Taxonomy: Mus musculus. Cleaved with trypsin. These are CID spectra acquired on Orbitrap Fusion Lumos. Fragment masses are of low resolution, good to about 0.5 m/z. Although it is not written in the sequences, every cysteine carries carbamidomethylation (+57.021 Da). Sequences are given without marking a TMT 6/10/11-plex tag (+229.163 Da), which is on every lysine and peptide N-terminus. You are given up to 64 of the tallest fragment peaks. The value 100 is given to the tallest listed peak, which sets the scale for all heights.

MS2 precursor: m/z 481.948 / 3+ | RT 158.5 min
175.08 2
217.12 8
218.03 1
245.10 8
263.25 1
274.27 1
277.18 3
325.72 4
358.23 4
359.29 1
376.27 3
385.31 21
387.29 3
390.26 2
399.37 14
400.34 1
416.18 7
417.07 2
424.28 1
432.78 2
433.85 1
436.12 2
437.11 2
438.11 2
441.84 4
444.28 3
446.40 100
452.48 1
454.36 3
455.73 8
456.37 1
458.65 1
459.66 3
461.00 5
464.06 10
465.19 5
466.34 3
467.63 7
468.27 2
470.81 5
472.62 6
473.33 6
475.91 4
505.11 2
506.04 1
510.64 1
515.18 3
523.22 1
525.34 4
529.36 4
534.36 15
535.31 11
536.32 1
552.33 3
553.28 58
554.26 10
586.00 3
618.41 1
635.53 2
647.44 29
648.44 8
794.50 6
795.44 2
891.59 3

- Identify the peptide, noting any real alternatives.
    ADHPFIFLVR (near certain)

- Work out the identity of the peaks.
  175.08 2 ?
217.12 8 ?
218.03 1 ?
245.10 8 ?
263.25 1 ?
274.27 1 ?
277.18 3 b3 2+
325.72 4 b4 2+
358.23 4 ?
359.29 1 ?
376.27 3 ?
385.31 21 ?
387.29 3 y3
390.26 2 ?
399.37 14 b5 2+
400.34 1 ?
416.18 7 b2
417.07 2 b2 isotope
424.28 1 ?
432.78 2 ?
433.85 1 ?
436.12 2 ?
437.11 2 ?
438.11 2 ?
441.84 4 ?
444.28 3 ?
446.40 100 y7 2+
452.48 1 ?
454.36 3 ?
455.73 8 b6 2+
456.37 1 ?
458.65 1 ?
459.66 3 ?
461.00 5 ?
464.06 10 ?
465.19 5 ?
466.34 3 ?
467.63 7 ?
468.27 2 ?
470.81 5 ?
472.62 6 ?
473.33 6 ?
475.91 4 ?
505.11 2 ?
506.04 1 ?
510.64 1 ?
515.18 3 ?
523.22 1 ?
525.34 4 a3
529.36 4 b7 2+
534.36 15 y4
535.31 11 ?
536.32 1 ?
552.33 3 ?
553.28 58 b3
554.26 10 b3 isotope
586.00 3 b8 2+
618.41 1 ?
635.53 2 ?
647.44 29 y5
648.44 8 y5 isotope
794.50 6 y6
795.44 2 y6 isotope
891.59 3 y7

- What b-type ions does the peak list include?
  b2, b3, b4, b5, b6, b7 and b8.

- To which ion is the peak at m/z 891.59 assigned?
  The ion y7 accounts for m/z 891.59: the last 7 residues (PFIFLVR), charge 1+.

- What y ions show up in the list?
  y3, y4, y5, y6 and y7.

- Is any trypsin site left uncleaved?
  Missed sites: 0.